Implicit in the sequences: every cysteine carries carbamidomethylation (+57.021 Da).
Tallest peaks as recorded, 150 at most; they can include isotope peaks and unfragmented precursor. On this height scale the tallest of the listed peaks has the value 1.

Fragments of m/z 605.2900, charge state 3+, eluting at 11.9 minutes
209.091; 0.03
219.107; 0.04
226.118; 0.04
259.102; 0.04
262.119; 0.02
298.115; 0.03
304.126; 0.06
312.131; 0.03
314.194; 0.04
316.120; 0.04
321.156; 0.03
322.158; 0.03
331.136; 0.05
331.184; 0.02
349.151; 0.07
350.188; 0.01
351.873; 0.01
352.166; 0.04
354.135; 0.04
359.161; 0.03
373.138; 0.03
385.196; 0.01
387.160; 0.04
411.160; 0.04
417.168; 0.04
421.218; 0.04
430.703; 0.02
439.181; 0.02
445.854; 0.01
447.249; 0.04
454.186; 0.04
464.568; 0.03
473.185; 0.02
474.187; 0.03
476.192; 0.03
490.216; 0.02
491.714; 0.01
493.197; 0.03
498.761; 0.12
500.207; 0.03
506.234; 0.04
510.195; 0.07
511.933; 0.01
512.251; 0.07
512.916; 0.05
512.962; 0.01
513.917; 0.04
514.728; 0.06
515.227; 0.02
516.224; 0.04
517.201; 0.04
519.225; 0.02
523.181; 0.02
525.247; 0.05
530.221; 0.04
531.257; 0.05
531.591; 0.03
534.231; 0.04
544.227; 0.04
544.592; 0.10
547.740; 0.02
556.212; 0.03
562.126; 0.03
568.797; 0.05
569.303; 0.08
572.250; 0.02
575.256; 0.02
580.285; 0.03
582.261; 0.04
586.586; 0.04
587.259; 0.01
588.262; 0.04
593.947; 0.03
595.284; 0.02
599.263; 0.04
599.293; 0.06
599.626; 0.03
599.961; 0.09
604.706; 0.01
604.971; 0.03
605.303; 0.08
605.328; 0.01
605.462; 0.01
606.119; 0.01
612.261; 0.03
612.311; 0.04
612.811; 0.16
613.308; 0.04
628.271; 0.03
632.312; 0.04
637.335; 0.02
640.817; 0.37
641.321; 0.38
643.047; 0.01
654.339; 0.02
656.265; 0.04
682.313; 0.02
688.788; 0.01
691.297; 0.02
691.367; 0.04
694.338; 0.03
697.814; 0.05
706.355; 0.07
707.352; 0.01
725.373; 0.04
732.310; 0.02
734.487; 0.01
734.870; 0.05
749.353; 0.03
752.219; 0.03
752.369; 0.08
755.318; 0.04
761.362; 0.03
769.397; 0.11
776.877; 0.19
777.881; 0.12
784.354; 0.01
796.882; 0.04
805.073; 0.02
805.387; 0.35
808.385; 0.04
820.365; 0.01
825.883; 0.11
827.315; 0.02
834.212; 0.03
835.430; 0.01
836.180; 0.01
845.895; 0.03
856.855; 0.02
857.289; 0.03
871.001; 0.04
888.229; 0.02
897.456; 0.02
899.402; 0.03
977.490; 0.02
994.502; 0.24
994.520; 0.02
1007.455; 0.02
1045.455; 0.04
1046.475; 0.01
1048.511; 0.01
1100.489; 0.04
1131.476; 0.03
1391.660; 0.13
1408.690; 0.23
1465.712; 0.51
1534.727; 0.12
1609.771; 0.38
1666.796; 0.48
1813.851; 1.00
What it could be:
* FGGSGQGSAAPQPPEDRR: very strong, 99%
PTMs: none | Share of listed intensity explained: 59% | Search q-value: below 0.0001 | Protein match: H/ACA ribonucleoprotein complex non-core subunit NAF1 (Naf1, Q3UMQ8) | Measured neutral mass: 1812.848 Da
Ions assigned:
ion	m/z
PQ internal	226.118
GGSG internal	259.102
b3	262.119
y2-17	314.194
a4	321.156
b4-18	331.136
b4	349.151
y6^2	385.196
PPED internal	439.181
a6	506.234
b6-18	516.224
b6-17	517.201
b6	534.231
y10^2	568.797
PPEDR internal	595.284
prec-18^3	599.293
prec-18^3 M+1	599.626
y11^2	612.311
y12-17^2	632.312
y12^2	640.817
y12^2 M+1	641.321
y5-18	654.339
y6-17	752.369
y6	769.397
y15^2	776.877
y16-17^2	796.882
y16^2	805.387
b10	820.365
y7	897.456
b11-18	899.402
y8-17	977.490
y8	994.502
y9-17	1048.511
y13-17	1391.660
y13	1408.690
y14	1465.712
y15-18	1534.727
y16	1609.771
y17	1666.796
prec	1813.851

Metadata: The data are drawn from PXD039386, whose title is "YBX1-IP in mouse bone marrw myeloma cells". This sample is of Mus musculus origin. Protease used: trypsin. Note that the data were acquired on Q Exactive HF with CID fragmentation.